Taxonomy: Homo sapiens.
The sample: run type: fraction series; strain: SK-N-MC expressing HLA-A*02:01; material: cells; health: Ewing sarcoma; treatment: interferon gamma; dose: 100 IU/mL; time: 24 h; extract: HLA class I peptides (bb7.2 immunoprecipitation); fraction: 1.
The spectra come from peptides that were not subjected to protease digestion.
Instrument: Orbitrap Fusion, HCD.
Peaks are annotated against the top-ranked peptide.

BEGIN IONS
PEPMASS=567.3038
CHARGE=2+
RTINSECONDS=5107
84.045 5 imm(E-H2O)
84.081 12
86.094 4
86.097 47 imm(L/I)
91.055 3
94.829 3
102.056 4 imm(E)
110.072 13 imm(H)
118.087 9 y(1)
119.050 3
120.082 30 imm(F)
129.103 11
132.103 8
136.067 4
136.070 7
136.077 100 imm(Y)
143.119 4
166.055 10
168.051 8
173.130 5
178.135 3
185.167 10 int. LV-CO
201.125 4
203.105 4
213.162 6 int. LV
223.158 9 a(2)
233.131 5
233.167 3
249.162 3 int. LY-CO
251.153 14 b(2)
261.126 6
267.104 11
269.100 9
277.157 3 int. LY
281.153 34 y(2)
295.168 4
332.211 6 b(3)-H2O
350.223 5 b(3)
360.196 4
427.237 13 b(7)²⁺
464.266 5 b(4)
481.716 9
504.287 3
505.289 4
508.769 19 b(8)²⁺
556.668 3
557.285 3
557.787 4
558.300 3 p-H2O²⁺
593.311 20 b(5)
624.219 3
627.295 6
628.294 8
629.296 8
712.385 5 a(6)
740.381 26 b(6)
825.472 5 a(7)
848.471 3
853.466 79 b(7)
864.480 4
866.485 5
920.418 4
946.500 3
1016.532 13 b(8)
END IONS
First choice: HLVNEFLYV
Probability: 0.99
PTMs: none | Formula: C55H80N12O14 | Explained intensity: 70% | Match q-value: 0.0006 | Protein's organism: Homo sapiens | Stretches of unproven order: H1-L2